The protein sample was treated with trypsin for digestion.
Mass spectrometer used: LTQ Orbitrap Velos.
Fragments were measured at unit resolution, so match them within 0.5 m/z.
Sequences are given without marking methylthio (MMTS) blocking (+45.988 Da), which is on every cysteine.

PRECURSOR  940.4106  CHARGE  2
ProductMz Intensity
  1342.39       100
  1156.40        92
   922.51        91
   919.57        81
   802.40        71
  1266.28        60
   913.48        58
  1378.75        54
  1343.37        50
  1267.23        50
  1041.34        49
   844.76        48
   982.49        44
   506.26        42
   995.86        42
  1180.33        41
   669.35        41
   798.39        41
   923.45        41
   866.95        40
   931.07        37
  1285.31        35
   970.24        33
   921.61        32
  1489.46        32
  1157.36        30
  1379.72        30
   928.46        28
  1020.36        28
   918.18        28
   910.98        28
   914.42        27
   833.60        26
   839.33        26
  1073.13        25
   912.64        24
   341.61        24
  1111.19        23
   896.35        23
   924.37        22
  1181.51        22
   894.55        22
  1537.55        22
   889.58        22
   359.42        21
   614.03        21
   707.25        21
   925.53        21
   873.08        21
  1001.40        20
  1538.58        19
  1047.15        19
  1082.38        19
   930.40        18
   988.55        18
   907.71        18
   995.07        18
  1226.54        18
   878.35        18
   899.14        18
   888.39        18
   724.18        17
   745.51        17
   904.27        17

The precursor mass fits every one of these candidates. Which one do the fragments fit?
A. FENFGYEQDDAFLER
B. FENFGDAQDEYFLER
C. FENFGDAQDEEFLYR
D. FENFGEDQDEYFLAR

D = FENFGEDQDEYFLAR. Matching b and y ions: 6 for A, 6 for B, 6 for C and 16 for D.

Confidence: 0.99
Peak labels: 1342.39 -> y11; 1156.40 -> y9; 802.40 -> y13(2+); 913.48 -> y7; 1343.37 -> y11 13C; 1041.34 -> y8; 506.26 -> y4; 669.35 -> y5; 798.39 -> y6; 866.95 -> y14(2+); 931.07 -> precursor-H2O(2+); 1285.31 -> y10; 1489.46 -> y12; 1157.36 -> y9 13C; 914.42 -> y7 13C; 839.33 -> b7; 896.35 -> y7-NH3; 707.25 -> b6-NH3; 1082.38 -> b9; 724.18 -> b6; 745.51 -> y12(2+)